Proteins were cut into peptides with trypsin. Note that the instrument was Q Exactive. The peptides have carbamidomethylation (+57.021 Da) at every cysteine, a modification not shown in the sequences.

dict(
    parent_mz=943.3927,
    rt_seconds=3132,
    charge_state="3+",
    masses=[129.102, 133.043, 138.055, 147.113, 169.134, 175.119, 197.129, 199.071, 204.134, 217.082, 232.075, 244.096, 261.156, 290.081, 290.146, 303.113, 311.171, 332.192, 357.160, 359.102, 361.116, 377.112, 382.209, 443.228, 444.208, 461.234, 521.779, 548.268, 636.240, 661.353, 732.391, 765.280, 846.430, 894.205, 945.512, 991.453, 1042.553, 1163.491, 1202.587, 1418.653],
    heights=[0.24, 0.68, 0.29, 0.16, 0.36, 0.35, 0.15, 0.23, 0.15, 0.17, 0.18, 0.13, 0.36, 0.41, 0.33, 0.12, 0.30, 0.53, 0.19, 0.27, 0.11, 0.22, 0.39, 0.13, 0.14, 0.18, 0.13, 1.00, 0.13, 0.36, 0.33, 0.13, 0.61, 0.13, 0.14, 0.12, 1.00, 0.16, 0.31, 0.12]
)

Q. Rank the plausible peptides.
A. ISNECTNCAACESECPVNAISEAGGK
Posterior probability: 0.99

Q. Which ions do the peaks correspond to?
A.
- 129.10: y1-H2O
- 133.04: immonium C(cam)
- 147.11: y1
- 169.13: PV-CO internal
- 197.13: PV internal
- 199.07: ES-H2O internal
- 204.13: y2
- 217.08: ES internal
- 232.08: CA internal
- 261.16: y3
- 290.08: EC internal
- 303.11: CAA internal
- 311.17: PVN internal
- 332.19: y4
- 357.16: CPV internal
- 359.10: CES-H2O internal
- 361.12: ACE internal
- 377.11: CES internal
- 382.21: PVNA internal
- 443.23: y5-H2O
- 444.21: b4
- 461.23: y5
- 521.78: y11^2
- 548.27: y6
- 661.35: y7
- 732.39: y8
- 846.43: y9
- 945.51: y10
- 1042.55: y11
- 1202.59: y12
- 1418.65: y14